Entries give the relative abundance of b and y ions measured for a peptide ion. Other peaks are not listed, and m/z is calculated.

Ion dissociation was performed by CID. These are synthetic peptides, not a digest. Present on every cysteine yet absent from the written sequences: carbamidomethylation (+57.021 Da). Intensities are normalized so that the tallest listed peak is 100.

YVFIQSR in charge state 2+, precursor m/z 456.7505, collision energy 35
```
(262.1510;3) y2
(263.1390;35) b2
(325.6847;4) y5(2+)
(390.2096;8) y3
(410.2074;7) b3
(503.2936;11) y4
(523.2915;4) b4
(650.3621;100) y5
(651.3501;34) b5
(749.4304;1) y6
```

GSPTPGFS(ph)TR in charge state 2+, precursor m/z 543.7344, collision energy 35
```
(276.1666;2) y2
(324.1311;1) y5(2+)
(343.1612;16) b4
(372.6574;2) y6(2+)
(423.1813;14) y7(2+)
(440.2140;1) b5
(443.1650;4) y3
(471.7077;100) y8(2+)
(497.2354;1) b6
(515.2237;6) y9(2+)
(644.3038;2) b7
(647.2549;3) y5
(744.3076;48) y6
(845.3553;3) y7
(942.4081;2) y8
```

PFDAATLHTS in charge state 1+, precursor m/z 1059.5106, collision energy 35
```
(344.1565;4) y3
(360.1554;9) b3
(431.1925;3) b4
(457.2405;3) y4
(502.2296;4) b5
(558.2882;6) y5
(603.2773;5) b6
(629.3253;4) y6
(700.3624;12) y7
(716.3614;15) b7
(815.3893;5) y8
(853.4203;85) b8
(954.4680;100) b9
(962.4578;2) y9
```

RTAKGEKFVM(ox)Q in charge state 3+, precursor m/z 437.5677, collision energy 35
```
(129.5817;6) b2(2+)
(147.0764;17) y1
(294.1118;8) y2
(329.1932;6) b3
(386.2272;11) b7(2+)
(457.2881;14) b4
(459.7614;8) b8(2+)
(509.2956;39) b9(2+)
(582.8134;100) b10(2+)
(668.3436;3) y5
(854.4077;3) y7
```

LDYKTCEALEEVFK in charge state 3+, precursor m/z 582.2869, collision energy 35
```
(229.1183;10) b2
(294.1812;3) y2
(382.7131;5) y6(2+)
(391.1811;1) b6(2+)
(392.1816;1) b3
(393.2496;2) y3
(418.2316;3) y7(2+)
(455.7024;6) b7(2+)
(482.7529;7) y8(2+)
(491.2209;15) b8(2+)
(522.2922;6) y4
(547.7630;8) b9(2+)
(562.7682;2) y9(2+)
(612.2843;2) b10(2+)
(651.3348;24) y5
(677.3396;7) y11(2+)
(726.3398;3) b12(2+)
(758.8712;100) y12(2+)
(764.4189;20) y6
(781.3549;1) b6
(799.8740;1) b13(2+)
(816.3847;41) y13(2+)
(835.4560;8) y7
(910.3975;3) b7
(964.4986;9) y8
(981.4346;7) b8
```

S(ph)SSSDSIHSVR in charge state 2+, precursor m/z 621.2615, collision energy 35
```
(175.1190;10) y1
(255.0377;2) b2
(274.1874;10) y2
(306.1848;11) y5(2+)
(361.2194;43) y3
(407.2143;5) y7(2+)
(429.1017;7) b4
(441.1555;2) b8(2+)
(450.7303;32) y8(2+)
(494.2463;54) y9(2+)
(498.2783;97) y4
(534.2057;8) b10(2+)
(537.7623;100) y10(2+)
(544.1287;3) b5
(611.3624;18) y5
(698.3944;59) y6
(744.2448;3) b7
(813.4213;22) y7
(881.3036;25) b8
(900.4534;32) y8
(968.3357;22) b9
(987.4854;2) y9
(1067.4041;37) b10
```